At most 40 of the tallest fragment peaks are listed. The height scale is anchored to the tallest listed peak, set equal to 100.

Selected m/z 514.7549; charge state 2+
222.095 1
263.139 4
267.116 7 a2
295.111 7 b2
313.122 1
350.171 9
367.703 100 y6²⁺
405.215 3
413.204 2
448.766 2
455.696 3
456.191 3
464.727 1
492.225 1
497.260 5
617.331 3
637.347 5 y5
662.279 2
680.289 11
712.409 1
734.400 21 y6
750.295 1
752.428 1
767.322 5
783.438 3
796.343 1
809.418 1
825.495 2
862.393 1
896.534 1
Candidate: MYPPAFRF
Reliability: 0.90
Alternative assignments: -
Molecular formula: C51H69N11O10S | Precursor error: +0.3 ppm | Intensity explained: 67% | Bonds covered: 2 of 7 | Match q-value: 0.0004 | Protein match: Thromboxane-A synthase (TBXAS1, P24557) | Protein positions: 403-410 | Taxon: Homo sapiens | Neutral mass: 1027.495 Da

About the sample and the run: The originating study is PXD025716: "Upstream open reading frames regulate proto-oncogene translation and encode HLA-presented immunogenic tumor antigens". Sample from Homo sapiens. Recorded for this sample: material: CD34-enriched hematopoietic progenitor cells from mobilized blood; clinical group: benign (no hematological malignancy); extract: HLA class I peptides (W6/32 immunoaffinity); method: nano-LC-MS/MS, Orbitrap Fusion Lumos, CID, positive. Which protease was used? None; the peptides were measured undigested. These are CID spectra.